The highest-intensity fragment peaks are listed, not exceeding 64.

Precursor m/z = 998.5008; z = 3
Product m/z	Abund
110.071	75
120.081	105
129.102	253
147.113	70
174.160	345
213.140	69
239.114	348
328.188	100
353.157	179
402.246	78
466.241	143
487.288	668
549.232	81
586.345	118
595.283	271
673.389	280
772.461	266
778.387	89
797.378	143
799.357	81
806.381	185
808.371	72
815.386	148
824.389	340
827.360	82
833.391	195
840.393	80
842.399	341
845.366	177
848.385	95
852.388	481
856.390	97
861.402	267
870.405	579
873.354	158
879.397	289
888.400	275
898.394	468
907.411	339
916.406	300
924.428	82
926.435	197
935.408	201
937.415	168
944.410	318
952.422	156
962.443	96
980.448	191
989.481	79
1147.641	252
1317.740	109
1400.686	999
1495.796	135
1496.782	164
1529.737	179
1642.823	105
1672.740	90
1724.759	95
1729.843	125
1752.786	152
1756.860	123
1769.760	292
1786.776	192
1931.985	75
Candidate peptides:
1. VLDYSTEEPSAIAGNEGLFEVVSVPSGVK (prob. 90%)
PTMs: none
Elemental formula: C133H209N31O47
Explained intensity: 18%
Bond coverage: 9 of 28
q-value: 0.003
Stretches of unproven order: V1-D3, Y4-E7, P9-E16, G17-L18, F19-V21, S23-V24, P25-V28
Marked peaks:
- y1, 147.11
- y5, 487.29
- y7, 673.39
- y8, 772.46
- y11, 1147.64
- y13, 1317.74
- b3, 328.19
- b7, 808.37
- b8, 937.42
- y1-H2O, 129.10
- imm F, 120.08

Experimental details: The digestion used trypsin.